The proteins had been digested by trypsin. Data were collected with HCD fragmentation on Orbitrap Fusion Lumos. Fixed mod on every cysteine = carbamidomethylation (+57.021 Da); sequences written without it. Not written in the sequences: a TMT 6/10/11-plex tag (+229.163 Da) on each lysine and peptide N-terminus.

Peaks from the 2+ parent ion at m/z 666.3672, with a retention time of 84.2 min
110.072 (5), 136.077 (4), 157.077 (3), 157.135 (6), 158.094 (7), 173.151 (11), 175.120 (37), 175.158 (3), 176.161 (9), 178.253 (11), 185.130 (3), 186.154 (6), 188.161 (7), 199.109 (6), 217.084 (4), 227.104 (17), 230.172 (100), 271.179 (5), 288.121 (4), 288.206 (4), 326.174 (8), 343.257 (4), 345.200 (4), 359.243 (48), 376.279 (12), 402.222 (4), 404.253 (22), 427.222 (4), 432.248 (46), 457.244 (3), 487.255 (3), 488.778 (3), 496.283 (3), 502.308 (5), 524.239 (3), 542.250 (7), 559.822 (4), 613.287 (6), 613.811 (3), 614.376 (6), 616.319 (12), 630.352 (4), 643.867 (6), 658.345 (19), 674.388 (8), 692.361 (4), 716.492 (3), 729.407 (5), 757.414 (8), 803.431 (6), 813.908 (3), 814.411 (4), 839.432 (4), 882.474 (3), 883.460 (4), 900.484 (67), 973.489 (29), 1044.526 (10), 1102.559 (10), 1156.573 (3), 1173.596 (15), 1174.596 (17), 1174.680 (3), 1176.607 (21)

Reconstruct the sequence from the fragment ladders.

The precursor at m/z 666.3672, charge 2+, has a neutral mass of 1330.720 Da.

Here is the y series, read from the C-terminus and starting from water plus a proton (19.018):
y1 175.120: +156.102 = R
y2 288.206: +113.086 = L/I
y3 359.243: +71.037 = A
y ion 674.388: +315.145 = a gap (residues unknown)
y ion 803.431: +129.043 = E
y ion 900.484: +97.053 = P
From the last y ion up to MH+: 431.24 = possibly A + M, or T + T, after taking off the terminal +229.16

b-ion series, N-terminus onward, starting at 1.007 (a proton):
b ion 432.248: +431.241 = possibly A + M, or D + S, or T + T, after taking off the terminal +229.16
b ion 658.345: +226.097 = possibly E + P
b ion 757.414: +99.069 = V
b ion 973.489: +216.075 = possibly D + T, or E + S
b ion 1044.526: +71.037 = A
MH+ - H2O - last b ion: 269.19 = possibly L/I + R

From these steps alone: <431.241>PEV<216.075>ALR. I and L are not distinguished.

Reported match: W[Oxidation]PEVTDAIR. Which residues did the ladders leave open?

431.241: [TMT6plex]-W[Oxidation], 431.237 by calculation
216.075: TD, 216.075 by calculation
Calculated mass 1330.708 Da; observed 1330.720 Da.

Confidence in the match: 90%
Ions assigned: 157.135 (internal AI-CO); 158.094 (y1-NH3); 175.120 (y1); 185.130 (internal AI); 199.109 (internal PE-CO); 217.084 (internal TD); 227.104 (internal PE); 230.172 (whole tag); 271.179 (y2-NH3); 288.121 (internal TDA); 288.206 (y2); 326.174 (internal PEV); 359.243 (y3); 402.222 (y7++); 404.253 (a1); 427.222 (internal PEVT); 432.248 (b1); 457.244 (y4-NH3); 542.250 (internal PEVTD); 613.287 (internal PEVTDA); 630.352 (a3); 658.345 (b3); 674.388 (y6); 757.414 (b4); 803.431 (y7); 882.474 (y8-H2O); 883.460 (y8-NH3); 900.484 (y8); 973.489 (b6); 1044.526 (b7)